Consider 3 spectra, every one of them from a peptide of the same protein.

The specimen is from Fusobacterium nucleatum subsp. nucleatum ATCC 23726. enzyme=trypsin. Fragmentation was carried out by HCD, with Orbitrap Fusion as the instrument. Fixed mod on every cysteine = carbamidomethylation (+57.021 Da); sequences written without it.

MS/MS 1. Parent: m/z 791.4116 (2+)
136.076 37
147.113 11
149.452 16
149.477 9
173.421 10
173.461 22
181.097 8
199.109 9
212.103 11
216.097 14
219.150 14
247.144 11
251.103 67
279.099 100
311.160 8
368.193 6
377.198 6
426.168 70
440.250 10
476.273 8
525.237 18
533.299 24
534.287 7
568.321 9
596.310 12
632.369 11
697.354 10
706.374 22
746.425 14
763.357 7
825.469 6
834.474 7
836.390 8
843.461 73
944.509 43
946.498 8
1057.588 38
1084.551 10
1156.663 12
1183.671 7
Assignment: DYFVITPNVGVETK
Match probability: 0.99
Fragment matches:
mz,ion
147.113,y1+
476.273,y4+
533.299,y5+
632.369,y6+
843.461,y8+
944.509,y9+
1057.588,y10+
1156.663,y11+
279.099,b2+
426.168,b3+
525.237,b4+
251.103,a2+
181.097,internal TP-H2O
199.109,internal TP
212.103,internal PN
219.150,internal FV-CO
247.144,internal FV
368.193,internal PNVG
596.310,internal PNVGVE
136.076,imm. Y

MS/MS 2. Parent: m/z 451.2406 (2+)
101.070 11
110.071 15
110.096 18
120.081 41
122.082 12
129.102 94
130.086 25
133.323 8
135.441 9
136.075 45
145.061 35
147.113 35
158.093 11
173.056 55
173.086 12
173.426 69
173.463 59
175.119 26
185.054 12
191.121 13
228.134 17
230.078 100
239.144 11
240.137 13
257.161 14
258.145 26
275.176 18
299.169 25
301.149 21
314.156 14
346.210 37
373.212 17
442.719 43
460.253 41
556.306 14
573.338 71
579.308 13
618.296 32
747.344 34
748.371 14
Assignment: DGGVINAQK
Match probability: 0.99
Fragment matches:
mz,ion
147.113,y1+
275.176,y2+
346.210,y3+
460.253,y4+
573.338,y5+
173.056,b2+
230.078,b3+
129.102,y1-H2O+
130.086,y1-NH3+
257.161,y2-H2O+
258.145,y2-NH3+
556.306,y5-NH3+
145.061,a2+
228.134,internal IN
101.070,imm. Q

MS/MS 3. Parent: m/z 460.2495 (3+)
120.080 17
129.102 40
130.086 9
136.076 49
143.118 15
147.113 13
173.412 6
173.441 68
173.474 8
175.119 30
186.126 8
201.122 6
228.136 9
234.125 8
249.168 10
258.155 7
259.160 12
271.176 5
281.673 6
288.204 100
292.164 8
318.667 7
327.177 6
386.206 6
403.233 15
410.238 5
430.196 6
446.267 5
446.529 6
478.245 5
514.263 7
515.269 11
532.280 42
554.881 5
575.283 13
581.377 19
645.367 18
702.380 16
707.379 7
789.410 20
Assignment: YKNLASGLEDIR
Match probability: 0.99
Fragment matches:
mz,ion
175.119,y1+
288.204,y2+
403.233,y3+
532.280,y4+
645.367,y5+
702.380,y6+
789.410,y7+
292.164,b2+
271.176,y2-NH3+
386.206,y3-NH3+
514.263,y4-H2O+
228.136,internal NL
136.076,imm. Y

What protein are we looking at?
Outer membrane autotransporter barrel domain protein (HMPREF0397_1639, D5REK4).